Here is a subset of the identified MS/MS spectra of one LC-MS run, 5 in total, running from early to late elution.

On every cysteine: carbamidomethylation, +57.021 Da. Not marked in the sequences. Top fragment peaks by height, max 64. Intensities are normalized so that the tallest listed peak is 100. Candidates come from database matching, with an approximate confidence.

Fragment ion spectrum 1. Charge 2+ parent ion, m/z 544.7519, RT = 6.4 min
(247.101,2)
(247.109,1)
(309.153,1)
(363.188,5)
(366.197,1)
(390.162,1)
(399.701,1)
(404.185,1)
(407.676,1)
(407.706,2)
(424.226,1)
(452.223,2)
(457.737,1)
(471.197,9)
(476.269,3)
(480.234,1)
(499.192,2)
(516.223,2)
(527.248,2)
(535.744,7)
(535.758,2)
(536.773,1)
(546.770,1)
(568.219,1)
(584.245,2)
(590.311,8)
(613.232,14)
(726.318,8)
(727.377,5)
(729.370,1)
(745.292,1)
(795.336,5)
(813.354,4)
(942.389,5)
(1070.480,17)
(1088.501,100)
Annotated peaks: y3+ (363.188); y4+ (476.269); y5+ (590.311); y6+ (727.377); y7++ (407.706); b4+ (499.192); b5+ (613.232); b6+ (726.318); b7+ (813.354); b8+ (942.389); y8-H2O++ (480.234); b7-H2O+ (795.336); a2+ (247.109); a4+ (471.197); parent-H2O++ (535.744); parent+ (1088.501); int(SHNL) (452.223)
Putative IDs: {"[Gln->pyro-Glu]-QYSHNLSEK": "99%"}

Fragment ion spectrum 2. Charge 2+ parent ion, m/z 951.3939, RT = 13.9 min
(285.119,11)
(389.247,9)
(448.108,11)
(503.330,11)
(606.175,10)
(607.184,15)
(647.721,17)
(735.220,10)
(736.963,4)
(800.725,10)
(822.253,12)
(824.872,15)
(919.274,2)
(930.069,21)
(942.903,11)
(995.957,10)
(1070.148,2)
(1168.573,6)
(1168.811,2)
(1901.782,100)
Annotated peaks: y3+ (389.247); b6+ (606.175); b7+ (735.220); b8+ (822.253); parent+ (1901.782)
Putative IDs: {"ASGCDDESGDNEYITLR": "90%"}

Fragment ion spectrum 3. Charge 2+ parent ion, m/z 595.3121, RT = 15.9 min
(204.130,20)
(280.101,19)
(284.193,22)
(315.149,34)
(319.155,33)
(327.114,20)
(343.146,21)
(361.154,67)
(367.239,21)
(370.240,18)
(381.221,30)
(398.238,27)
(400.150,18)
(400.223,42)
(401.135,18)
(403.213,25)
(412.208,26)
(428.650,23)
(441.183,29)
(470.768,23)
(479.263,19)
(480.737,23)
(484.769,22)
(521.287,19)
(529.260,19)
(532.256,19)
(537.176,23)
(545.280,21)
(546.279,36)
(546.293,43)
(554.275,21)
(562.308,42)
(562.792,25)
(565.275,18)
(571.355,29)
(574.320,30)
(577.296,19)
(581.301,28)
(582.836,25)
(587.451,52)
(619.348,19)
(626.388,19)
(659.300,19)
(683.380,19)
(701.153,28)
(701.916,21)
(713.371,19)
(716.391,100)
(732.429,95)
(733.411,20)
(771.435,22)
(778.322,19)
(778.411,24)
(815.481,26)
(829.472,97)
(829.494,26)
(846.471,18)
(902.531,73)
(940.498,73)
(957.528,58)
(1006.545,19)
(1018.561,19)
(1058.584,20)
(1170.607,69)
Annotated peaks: y5+ (546.293); y7+ (716.391); y8+ (829.472); y9+ (957.528); y9++ (479.263); y10+ (1058.584); b3+ (361.154); y5-NH3+ (529.260); y9-NH3+ (940.498); y9-NH3++ (470.768); y10-NH3++ (521.287); b3-H2O+ (343.146); int(LGL) (284.193); int(GLLN) (398.238)
Putative IDs: {"MTQLGLLNDGK": "99%"}

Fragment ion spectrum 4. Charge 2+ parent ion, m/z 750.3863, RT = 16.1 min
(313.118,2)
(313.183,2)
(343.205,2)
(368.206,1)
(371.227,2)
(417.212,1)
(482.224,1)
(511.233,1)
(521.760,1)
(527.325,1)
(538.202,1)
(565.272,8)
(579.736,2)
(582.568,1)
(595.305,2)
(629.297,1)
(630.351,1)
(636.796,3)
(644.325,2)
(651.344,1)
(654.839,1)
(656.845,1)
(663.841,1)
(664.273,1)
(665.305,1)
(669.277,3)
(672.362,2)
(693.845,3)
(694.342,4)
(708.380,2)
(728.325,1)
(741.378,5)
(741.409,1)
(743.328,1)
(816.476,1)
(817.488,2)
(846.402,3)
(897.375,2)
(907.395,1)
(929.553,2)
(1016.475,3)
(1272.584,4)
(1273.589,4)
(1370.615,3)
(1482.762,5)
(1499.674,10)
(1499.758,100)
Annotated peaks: y4+ (482.224); y5+ (595.305); y7+ (846.402); y9++ (565.272); y11+ (1273.589); y12++ (693.845); b4+ (371.227); parent-H2O++ (741.378); parent+ (1499.758); y12++ isotope (694.342)
Putative IDs: {"LLGSPWHNIDGYK": "90%"}

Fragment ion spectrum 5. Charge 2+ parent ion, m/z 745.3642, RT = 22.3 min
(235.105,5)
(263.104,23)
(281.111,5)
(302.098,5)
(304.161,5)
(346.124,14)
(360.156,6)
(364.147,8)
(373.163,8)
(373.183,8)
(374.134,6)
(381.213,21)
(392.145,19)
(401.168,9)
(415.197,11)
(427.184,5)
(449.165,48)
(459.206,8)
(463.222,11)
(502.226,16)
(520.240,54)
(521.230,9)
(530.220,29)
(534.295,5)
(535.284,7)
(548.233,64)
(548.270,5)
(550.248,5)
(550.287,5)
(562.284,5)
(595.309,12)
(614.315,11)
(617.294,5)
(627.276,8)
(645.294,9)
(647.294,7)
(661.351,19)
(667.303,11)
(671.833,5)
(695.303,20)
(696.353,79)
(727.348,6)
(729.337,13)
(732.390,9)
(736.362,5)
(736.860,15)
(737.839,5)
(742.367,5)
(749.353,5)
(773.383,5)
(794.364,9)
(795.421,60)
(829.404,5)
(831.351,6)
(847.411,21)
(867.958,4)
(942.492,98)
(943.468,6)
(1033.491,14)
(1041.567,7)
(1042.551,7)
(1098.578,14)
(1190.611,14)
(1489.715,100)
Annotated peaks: y3+ (381.213); y5+ (595.309); y6+ (696.353); y7+ (795.421); y8+ (942.492); y9+ (1041.567); y10+ (1098.578); y11++ (614.315); y12++ (671.833); b2+ (263.104); b3+ (392.145); b4+ (449.165); b5+ (548.233); b6+ (695.303); b7+ (794.364); b3-H2O+ (374.134); b5-H2O+ (530.220); a2+ (235.105); a3+ (364.147); a5+ (520.240); a6+ (667.303); parent-H2O++ (736.362); parent-NH3++ (736.860); parent+ (1489.715); int(DEG) (302.098); int(DEGV) (401.168)
Putative IDs: {"FDEGVFVTDVFSK": "99%"}

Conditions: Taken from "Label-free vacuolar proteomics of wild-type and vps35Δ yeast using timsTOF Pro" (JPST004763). The sample is from Saccharomyces cerevisiae. Conditions of this sample: strain: BY4741; material: isolated vacuoles; genotype: vps35 deletion; time: stationary phase. Digestion protease: trypsin. The instrument was timsTOF Pro.